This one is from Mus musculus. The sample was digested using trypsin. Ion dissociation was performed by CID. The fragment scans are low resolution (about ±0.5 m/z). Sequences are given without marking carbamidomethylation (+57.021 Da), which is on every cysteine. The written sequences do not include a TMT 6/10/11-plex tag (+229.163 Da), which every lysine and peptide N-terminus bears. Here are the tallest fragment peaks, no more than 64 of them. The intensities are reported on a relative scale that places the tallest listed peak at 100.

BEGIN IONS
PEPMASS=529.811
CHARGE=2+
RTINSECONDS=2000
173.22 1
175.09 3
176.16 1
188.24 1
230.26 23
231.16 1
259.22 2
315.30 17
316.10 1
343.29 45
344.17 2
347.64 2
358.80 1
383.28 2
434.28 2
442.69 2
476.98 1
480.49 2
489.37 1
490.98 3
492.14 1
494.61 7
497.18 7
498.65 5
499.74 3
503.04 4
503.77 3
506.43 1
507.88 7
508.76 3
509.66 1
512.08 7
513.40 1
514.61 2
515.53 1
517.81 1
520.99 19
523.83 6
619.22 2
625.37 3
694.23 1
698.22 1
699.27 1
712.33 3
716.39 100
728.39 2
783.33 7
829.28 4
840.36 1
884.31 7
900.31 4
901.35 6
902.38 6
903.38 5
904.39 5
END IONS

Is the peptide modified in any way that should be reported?
None.

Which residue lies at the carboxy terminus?
Arginine (R).

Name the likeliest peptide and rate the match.
LPGQSATR 99%

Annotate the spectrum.
175.09 = y1+, 434.28 = y4+, 716.39 = y7+, 343.29 = b1+, 497.18 = b3+, 625.37 = b4+, 712.33 = b5+, 783.33 = b6+, 884.31 = b7+, 315.30 = a1+, 520.99 = precursor-H2O++

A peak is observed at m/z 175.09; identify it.
The ion observed at m/z 175.09 is y1+. It represents the last residue (R), charge 1+.